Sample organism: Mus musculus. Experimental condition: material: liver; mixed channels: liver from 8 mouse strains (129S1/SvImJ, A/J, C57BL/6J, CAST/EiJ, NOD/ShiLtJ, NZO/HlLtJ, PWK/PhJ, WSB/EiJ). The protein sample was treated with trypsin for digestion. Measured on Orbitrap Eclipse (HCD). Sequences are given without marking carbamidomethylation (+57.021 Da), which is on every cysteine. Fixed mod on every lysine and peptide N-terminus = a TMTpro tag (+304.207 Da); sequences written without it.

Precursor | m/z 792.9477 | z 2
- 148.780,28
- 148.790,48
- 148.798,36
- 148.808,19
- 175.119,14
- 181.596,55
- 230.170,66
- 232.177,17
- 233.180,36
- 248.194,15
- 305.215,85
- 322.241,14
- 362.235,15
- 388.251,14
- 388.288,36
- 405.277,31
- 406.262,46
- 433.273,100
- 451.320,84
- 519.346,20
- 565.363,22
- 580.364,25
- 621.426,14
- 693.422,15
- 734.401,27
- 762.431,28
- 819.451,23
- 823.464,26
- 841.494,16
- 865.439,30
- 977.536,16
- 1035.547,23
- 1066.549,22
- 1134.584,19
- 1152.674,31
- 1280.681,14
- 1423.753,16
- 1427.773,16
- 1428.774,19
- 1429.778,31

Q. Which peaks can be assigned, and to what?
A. [(451.320, "y1"), (580.364, "y2"), (823.464, "y4"), (1066.549, "y7"), (406.262, "b1"), (519.346, "b2"), (762.431, "b5"), (819.451, "b6"), (1134.584, "b8"), (305.215, "cleaved tag")]

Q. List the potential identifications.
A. TLGGEGWEK, 0.99

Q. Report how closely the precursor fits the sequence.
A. The m/z should be 792.9475 in theory, so the error is +0.2 ppm.

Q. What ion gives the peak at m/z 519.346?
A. The ion b2 gives the peak at m/z 519.346; it corresponds to the first 2 residues (TL), charge 1+.